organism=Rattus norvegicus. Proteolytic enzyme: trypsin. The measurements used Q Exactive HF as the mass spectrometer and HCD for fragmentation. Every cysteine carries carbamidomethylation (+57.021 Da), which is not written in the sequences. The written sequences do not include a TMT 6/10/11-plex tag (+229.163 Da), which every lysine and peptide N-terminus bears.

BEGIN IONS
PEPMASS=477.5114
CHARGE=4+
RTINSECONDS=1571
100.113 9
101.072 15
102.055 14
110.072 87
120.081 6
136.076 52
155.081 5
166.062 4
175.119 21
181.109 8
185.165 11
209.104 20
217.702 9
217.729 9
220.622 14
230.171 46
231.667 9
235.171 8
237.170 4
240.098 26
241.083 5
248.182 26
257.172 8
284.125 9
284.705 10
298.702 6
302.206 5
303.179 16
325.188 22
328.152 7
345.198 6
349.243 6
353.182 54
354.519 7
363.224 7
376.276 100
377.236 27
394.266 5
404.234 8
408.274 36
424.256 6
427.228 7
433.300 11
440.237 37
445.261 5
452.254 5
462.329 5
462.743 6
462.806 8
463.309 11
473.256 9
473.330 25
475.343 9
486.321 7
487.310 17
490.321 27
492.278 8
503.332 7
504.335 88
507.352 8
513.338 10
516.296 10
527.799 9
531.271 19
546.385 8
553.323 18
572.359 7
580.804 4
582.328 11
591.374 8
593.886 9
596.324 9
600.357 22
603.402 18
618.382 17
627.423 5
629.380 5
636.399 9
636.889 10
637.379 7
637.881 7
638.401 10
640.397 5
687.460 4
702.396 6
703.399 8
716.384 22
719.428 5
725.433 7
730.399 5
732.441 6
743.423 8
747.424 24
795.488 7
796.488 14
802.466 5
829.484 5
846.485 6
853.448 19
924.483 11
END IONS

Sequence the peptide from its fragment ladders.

In neutral form, the 4+ precursor at m/z 477.5114 has a mass of 1906.016 Da.

y ladder, read from the C-terminal end, beginning with water plus a proton (19.018):
y1 175.119: +156.101 = R
y2 303.179: +128.060 = Q
y3 440.237: +137.058 = H
y4 553.323: +113.086 = L/I
y5 716.384: +163.061 = Y
y6 853.448: +137.064 = H
y7 924.483: +71.035 = A
Last y ion to whole peptide (MH+): 982.54 = a gap, not read here

b series, N-terminal end first, starting from the mass of a proton (1.007):
b1 377.236: +376.229 = F with the terminal +229.16
b2 490.321: +113.085 = L/I
b3 618.382: +128.061 = Q
b4 747.424: +129.042 = E
b5 846.485: +99.061 = V

From b 846.485, y 924.483 and the neutral mass: 137.06 = H

So the match is FIQEVHAHYLHQR, and its mass works out to 1906.016 Da. The masses do not tell L from I, so that choice is not read from the ladders.

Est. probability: 0.99
Peak assignments:
175.119 → y1
303.179 → y2
440.237 → y3
220.622 → y3++
553.323 → y4
716.384 → y5
853.448 → y6
427.228 → y6++
924.483 → y7
462.743 → y7++
531.271 → y8++
354.519 → y8+++
580.804 → y9++
377.236 → b1
490.321 → b2
618.382 → b3
747.424 → b4
846.485 → b5
492.278 → b6++
527.799 → b7++
596.324 → b8++
730.399 → b4-NH3
349.243 → a1
462.329 → a2
719.428 → a4
473.256 → precursor-NH3++++
101.072 → imm(Q)
102.055 → imm(E)
110.072 → imm(H)
120.081 → imm(F)
136.076 → imm(Y)
230.171 → whole tag